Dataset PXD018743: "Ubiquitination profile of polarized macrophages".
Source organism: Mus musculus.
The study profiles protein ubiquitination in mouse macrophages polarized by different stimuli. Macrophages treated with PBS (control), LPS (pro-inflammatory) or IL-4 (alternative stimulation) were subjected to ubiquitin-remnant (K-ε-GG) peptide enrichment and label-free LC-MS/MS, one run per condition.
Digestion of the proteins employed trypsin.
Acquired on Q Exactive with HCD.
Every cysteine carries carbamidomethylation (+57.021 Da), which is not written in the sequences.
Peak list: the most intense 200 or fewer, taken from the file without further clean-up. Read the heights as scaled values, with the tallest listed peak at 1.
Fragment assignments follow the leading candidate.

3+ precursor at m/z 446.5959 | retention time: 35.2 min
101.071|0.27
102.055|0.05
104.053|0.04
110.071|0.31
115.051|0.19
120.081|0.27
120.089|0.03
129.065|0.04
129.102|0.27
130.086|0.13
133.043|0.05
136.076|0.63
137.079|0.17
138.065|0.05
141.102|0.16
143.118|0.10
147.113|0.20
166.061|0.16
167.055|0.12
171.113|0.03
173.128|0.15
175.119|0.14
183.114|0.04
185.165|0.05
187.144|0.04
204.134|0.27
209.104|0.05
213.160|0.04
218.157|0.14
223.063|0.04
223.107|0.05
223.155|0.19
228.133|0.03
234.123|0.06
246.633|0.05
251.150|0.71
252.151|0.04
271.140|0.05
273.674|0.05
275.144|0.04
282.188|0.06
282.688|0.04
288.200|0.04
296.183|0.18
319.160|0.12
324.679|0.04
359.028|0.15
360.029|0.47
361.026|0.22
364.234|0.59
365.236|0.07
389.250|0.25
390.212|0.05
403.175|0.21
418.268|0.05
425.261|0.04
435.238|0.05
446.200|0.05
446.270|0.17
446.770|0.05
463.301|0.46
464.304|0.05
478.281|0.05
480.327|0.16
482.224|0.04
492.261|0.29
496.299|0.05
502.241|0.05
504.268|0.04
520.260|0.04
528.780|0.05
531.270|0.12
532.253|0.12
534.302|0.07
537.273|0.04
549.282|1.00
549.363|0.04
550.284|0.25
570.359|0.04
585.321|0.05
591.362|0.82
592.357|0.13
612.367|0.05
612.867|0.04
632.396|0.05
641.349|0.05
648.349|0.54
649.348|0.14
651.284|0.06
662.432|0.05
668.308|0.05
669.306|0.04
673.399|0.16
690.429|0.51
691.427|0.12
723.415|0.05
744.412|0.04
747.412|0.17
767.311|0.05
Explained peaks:
* 147.113 = y1
* 389.250 = y2
* 549.282 = y3
* 275.144 = y3^2
* 648.349 = y4
* 324.679 = y4^2
* 747.412 = y5
* 251.150 = b2
* 364.234 = b3
* 463.301 = b4
* 591.362 = b5
* 296.183 = b5^2
* 690.429 = b6
* 129.102 = y1-H2O
* 130.086 = y1-NH3
* 531.270 = y3-H2O
* 532.253 = y3-NH3
* 673.399 = b6-NH3
* 223.155 = a2
* 662.432 = a6
* 185.165 = int IV-CO
* 213.160 = int IV
* 228.133 = int VQ
* 403.175 = int CK(gg)
* 502.241 = int VCK(gg)
* 101.071 = imm Q
* 110.071 = imm H
* 133.043 = imm C(cam)
* 252.151 = b2 13C
* 365.236 = b3 13C
* 464.304 = b4 13C
* 550.284 = y3 13C
* 649.348 = y4 13C
* 691.427 = b6 13C
Best candidate: LHIVQVVCK(gg)K - confident, 99%
Modifications: a diglycine remnant of ubiquitin on K9
Explained intensity: 57%
Bond coverage: 8 of 9
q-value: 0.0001
From protein: Chloride intracellular channel protein 1 (Clic1, Q9Z1Q5)
Position in protein: 184-193
Taxon: Mus musculus
Order taken from the database: L1-H2